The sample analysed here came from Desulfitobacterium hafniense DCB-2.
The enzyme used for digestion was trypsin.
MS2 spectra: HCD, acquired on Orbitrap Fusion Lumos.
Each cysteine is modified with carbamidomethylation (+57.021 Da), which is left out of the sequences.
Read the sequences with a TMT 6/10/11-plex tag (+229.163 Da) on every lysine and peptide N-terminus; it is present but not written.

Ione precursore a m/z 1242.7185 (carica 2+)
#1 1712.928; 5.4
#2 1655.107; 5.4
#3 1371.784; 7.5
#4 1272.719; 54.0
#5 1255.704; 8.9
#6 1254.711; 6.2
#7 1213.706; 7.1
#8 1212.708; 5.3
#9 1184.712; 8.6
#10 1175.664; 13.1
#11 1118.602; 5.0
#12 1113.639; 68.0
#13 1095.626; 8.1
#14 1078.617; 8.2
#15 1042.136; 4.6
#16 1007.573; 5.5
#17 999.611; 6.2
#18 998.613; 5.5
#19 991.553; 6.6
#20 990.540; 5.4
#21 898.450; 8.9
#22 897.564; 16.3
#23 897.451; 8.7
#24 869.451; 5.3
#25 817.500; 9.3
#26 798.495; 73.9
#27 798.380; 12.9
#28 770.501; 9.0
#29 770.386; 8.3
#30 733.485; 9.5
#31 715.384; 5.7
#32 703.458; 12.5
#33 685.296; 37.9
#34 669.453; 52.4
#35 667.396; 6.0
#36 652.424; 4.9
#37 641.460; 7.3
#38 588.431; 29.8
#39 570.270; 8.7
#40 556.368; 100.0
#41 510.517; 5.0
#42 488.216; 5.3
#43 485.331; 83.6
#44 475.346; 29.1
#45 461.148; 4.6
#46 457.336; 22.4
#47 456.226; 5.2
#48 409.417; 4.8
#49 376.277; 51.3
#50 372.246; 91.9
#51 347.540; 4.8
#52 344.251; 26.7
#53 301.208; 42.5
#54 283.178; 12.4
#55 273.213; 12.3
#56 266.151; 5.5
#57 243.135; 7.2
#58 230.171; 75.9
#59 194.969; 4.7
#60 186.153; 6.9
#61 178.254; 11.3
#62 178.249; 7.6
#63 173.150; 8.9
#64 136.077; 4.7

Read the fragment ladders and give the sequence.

The precursor ion at m/z 1242.7185 carries charge 2+, so its neutral mass is 2483.422 Da.

The y ladder begins at 19.018 (water plus a proton) and is read from the C-terminus:
y1 376.277: +357.259 = K(+229.16)
y2 475.346: +99.069 = V
y3 588.431: +113.085 = L/I
y4 703.458: +115.027 = D
y5 817.500: +114.042 = N
y6 1007.573: +190.073 = W(+3.99)
y7 1078.617: +71.044 = A
y8 1175.664: +97.047 = P
y9 1272.719: +97.055 = P
y10 1371.784: +99.065 = V
The whole peptide (MH+) lies 1112.65 above the last y ion, matching a gap, not read here

b ladder, starting at 1.007 for a proton, read from the N-terminus:
b1 301.208: +300.201 = A with the terminal +229.16
b2 372.246: +71.038 = A
b3 485.331: +113.085 = L/I
b4 556.368: +71.037 = A
b5 669.453: +113.085 = L/I
b6 798.495: +129.042 = E
b7 897.564: +99.069 = V
b8 998.613: +101.049 = T
b9 1113.639: +115.026 = D
b10 1212.708: +99.069 = V

The matching peptide is AAIALEVTDVPPAW[Trp->Kynurenin]NDIVK; 2483.404 Da is its calculated mass. These steps cannot tell L from I.

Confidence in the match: high
Annotation: y1 (376.277), y2 (475.346), y3 (588.431), y4 (703.458), y5 (817.500), y6 (1007.573), y7 (1078.617), y8 (1175.664), y9 (1272.719), y10 (1371.784), b1 (301.208), b2 (372.246), b3 (485.331), b4 (556.368), b5 (669.453), b6 (798.495), b7 (897.564), b8 (998.613), b9 (1113.639), b10 (1212.708), y9-H2O (1254.711), y9-NH3 (1255.704), y16-H2O++ (991.553), b9-H2O (1095.626), a1 (273.213), a2 (344.251), a3 (457.336), a5 (641.460), a6 (770.501), a10 (1184.712), int LE (243.135), int PPA (266.151), int PPAW[Trp->Kynurenin] (456.226), int PPAW[Trp->Kynurenin]N (570.270), int PPAW[Trp->Kynurenin]ND (685.296), whole tag (230.171), b8 M+1 (999.611), b10 M+1 (1213.706)